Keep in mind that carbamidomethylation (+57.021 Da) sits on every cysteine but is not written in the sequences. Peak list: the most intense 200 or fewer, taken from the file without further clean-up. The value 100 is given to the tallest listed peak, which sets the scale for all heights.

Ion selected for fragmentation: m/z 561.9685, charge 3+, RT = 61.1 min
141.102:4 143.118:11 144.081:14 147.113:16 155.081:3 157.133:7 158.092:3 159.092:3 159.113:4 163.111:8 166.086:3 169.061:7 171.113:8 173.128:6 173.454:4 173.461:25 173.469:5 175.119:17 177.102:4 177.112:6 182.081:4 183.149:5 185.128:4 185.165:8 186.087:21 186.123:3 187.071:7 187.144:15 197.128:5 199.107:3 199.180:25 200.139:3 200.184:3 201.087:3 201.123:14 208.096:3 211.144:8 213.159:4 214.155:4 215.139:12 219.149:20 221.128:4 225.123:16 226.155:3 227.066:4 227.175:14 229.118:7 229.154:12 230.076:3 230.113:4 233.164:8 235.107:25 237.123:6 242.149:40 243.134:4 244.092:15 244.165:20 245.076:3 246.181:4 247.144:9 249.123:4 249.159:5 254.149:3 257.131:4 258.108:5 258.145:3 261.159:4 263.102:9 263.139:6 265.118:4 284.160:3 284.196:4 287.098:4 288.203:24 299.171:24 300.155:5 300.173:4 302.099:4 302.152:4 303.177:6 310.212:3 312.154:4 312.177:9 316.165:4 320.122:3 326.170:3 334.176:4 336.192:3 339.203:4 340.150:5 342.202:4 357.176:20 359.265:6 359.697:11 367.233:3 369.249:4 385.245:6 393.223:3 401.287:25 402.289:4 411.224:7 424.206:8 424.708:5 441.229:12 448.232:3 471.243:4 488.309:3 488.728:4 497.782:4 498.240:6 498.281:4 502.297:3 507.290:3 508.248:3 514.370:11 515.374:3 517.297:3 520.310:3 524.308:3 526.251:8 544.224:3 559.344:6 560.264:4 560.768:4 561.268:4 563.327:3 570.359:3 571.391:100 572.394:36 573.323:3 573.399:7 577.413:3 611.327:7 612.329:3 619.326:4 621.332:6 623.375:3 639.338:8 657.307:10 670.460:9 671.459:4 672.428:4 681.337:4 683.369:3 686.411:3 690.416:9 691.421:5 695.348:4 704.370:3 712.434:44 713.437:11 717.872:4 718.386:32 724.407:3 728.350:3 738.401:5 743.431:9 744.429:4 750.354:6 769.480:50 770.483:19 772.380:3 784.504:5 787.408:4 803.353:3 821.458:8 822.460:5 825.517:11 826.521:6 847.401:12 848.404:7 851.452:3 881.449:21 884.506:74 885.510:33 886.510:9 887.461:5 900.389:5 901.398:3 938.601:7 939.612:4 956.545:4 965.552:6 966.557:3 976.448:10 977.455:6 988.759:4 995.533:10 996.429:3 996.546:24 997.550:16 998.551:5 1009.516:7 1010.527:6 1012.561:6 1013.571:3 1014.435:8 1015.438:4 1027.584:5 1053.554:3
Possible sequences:
1. ILDDAEAGDNVGILLR [almost certain, 99%]
Modifications: none
Elemental formula: C72H122N20O26
Precursor mass error: -0.1 ppm
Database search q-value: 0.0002
Neutral mass: 1682.884 Da
Residues the ladder does not order: D4-E6, G8-D9
Marked peaks: y(5) 571.391 | y(5) 13C 572.394 | y(3) 401.287 | a(2) 199.180 | y(2) 288.203 | y(1) 175.119 | int(AGD) 244.092 | b(2) 227.175 | y(4) 514.370 | b(6) 657.307 | y(6) 670.460 | b(10) 1014.435 | y(5) 13C2 573.399 | y(7) 784.504 | b(9) 900.389 | int(EAG) 258.108 | y(10) 1027.584 | b(3) 342.202 | int(GIL) 284.196 | b(10) 13C 1015.438 | y(6) 13C 671.459 | int(GDN) 287.098 | y(3) 13C 402.289 | int(DDA) 302.099 | y(9) 956.545 | y(1)-NH3 158.092 | b(7) 728.350 | y(4) 13C 515.374 | a(2) 13C 200.184 | b(10)-H2O 996.429 | b(9) 13C 901.398

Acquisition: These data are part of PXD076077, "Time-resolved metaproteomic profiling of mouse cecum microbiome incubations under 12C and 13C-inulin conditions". The digesting enzyme was trypsin. The measurements used Orbitrap Fusion as the mass spectrometer and HCD for fragmentation.